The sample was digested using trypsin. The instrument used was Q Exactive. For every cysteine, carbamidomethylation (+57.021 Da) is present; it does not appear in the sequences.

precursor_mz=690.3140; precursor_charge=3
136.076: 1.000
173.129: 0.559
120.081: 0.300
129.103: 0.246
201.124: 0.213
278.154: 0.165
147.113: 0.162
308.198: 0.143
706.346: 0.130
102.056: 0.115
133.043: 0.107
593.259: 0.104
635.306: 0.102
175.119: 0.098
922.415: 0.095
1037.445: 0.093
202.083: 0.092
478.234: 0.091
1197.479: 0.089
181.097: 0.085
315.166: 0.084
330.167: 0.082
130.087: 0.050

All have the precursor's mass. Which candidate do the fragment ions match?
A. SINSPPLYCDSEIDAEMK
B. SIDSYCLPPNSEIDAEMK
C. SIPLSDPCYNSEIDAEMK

A - SINSPPLYCDSEIDAEMK. Matched fragment ions of the b and y series: 10 for A, 7 for B and 7 for C.

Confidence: 99%
Annotation: 136.076 = immonium Y; 173.129 = a2+; 129.103 = y1-H2O+; 201.124 = b2+; 278.154 = y2+; 147.113 = y1+; 308.198 = internal PPL; 706.346 = y6+; 102.056 = immonium E; 133.043 = immonium C(cam); 593.259 = y5+; 922.415 = y8+; 1037.445 = y9+; 202.083 = internal NS; 478.234 = y4+; 1197.479 = y10+; 315.166 = b3+; 330.167 = internal SEI; 130.087 = y1-NH3+